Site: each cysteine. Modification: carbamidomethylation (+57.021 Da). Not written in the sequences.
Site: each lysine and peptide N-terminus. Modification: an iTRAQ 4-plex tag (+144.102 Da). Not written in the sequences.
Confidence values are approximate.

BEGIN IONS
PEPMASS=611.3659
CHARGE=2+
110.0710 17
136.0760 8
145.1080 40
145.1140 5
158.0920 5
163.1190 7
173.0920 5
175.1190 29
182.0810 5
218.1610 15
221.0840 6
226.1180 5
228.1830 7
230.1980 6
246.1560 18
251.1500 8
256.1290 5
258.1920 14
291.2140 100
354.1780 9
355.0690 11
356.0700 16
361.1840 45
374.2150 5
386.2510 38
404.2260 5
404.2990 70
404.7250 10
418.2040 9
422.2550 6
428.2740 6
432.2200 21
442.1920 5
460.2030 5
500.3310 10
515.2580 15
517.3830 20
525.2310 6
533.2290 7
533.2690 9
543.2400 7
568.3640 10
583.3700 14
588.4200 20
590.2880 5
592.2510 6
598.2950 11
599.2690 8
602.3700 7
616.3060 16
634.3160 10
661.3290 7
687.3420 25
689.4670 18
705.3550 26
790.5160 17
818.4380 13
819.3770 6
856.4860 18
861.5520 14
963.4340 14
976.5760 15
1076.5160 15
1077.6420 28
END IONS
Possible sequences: {"TDATTAIIK": "99%"}
Modified residues: only the fixed ones
Chemical formula: C48[13C]6H96N12[15N]2O17
Calculated mass: 1220.7220 Da
Error: -3.9 ppm
Intensity explained: 56%
Protein: E3 ubiquitin-protein ligase HUWE1 (Huwe1, Q7TMY8)
Protein positions: 675-683
Taxon: Mus musculus
Order not fixed by the main ion series: none
Peak annotations:
145.1080	tag ion
173.0920	internal AT
218.1610	a1
246.1560	b1
291.2140	y1
361.1840	b2
404.2260	a3
404.2990	y2
432.2200	b3
515.2580	b4-H2O
517.3830	y3
533.2690	b4
588.4200	y4
616.3060	b5-H2O
634.3160	b5
687.3420	b6-H2O
689.4670	y5
705.3550	b6
790.5160	y6
818.4380	b7
861.5520	y7
976.5760	y8

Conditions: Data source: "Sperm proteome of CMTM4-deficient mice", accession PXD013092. The sample originates from Mus musculus. Enzyme: trypsin. The instrument was Q Exactive.